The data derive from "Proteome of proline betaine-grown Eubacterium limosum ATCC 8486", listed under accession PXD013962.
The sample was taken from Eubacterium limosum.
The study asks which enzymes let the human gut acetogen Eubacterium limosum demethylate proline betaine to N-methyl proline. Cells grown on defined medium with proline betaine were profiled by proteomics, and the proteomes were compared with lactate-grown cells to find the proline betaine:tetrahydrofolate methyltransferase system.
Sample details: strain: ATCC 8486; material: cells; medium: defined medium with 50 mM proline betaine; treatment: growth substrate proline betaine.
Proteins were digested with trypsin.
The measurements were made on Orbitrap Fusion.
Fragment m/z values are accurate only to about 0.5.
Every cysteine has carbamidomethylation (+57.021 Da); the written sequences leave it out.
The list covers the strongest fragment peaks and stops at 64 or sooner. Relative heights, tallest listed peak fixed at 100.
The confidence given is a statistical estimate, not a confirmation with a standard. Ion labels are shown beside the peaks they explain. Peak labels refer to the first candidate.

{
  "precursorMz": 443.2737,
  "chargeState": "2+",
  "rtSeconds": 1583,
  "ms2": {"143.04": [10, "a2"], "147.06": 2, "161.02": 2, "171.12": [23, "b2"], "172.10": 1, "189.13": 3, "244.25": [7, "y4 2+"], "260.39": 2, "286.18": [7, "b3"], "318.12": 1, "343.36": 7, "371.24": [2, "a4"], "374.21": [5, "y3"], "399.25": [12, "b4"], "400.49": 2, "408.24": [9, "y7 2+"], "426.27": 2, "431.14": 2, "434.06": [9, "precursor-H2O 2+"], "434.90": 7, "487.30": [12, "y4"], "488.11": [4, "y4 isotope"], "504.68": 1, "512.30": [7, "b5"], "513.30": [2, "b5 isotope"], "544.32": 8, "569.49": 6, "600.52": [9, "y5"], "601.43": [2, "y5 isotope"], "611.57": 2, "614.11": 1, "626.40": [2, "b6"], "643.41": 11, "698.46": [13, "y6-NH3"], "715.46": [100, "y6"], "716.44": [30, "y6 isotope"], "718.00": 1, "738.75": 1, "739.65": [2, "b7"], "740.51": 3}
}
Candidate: AVDLINIK
ID confidence: secure, 99%
Elemental formula: C40H72N10O12
Monoisotopic mass: 884.5331 Da
Matched intensity: 81%
Bond coverage: 7 of 7
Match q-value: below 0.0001
Observed mass: 884.533 Da
Order not shown by the fragments: none